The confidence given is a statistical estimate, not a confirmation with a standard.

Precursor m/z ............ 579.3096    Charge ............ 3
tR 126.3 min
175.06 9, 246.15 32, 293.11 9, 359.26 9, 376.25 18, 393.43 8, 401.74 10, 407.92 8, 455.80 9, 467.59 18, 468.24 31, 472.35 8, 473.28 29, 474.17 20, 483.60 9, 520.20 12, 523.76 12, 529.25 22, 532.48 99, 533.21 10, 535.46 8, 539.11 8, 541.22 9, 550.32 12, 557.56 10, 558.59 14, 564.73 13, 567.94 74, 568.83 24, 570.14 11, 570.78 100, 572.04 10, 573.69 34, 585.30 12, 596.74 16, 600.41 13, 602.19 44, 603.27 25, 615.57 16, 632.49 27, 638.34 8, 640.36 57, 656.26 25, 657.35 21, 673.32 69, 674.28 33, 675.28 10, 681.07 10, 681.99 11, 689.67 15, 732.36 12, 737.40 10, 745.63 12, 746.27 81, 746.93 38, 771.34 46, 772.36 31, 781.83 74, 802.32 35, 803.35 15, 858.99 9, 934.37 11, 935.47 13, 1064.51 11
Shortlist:
* (+229.16)-LELADYEAENLAR, probability 99%
Modified residues: a TMT 6/10/11-plex tag on the N-terminus; Calculated monoisotopic mass: 1734.8991 Da; Mass error: +4.5 ppm; Matched intensity: 54%; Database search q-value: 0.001; Protein: Regulator of G-protein signaling 6 (RGS6, P49758); Residues: 146-158; Measured neutral mass: 1734.907 Da; Residues whose order the peaks leave open: L1-E2
Annotated peaks: 175.06 = y1 | 246.15 = y2 | 359.26 = y3 | 393.43 = y7-NH3++ | 401.74 = y7++ | 468.24 = b6++ | 472.35 = b2 | 473.28 = y4 | 483.60 = y8++ | 532.48 = b7++ | 541.22 = y9++ | 567.94 = b8++ | 585.30 = b3 | 602.19 = y5 | 632.49 = b9++ | 638.34 = b4-H2O | 656.26 = b4 | 673.32 = y6 | 674.28 = y6 13C | 689.67 = b10++ | 746.27 = b11++ | 771.34 = b5 | 781.83 = b12++ | 802.32 = y7 | 803.35 = y7 13C | 934.37 = b6

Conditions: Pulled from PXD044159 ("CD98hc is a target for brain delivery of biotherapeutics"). The sample analysed here came from Homo sapiens. Cleaved with trypsin. The instrument was Orbitrap Fusion, and the fragmentation method was CID. Low-resolution MS/MS; allow 0.5 m/z on fragment masses.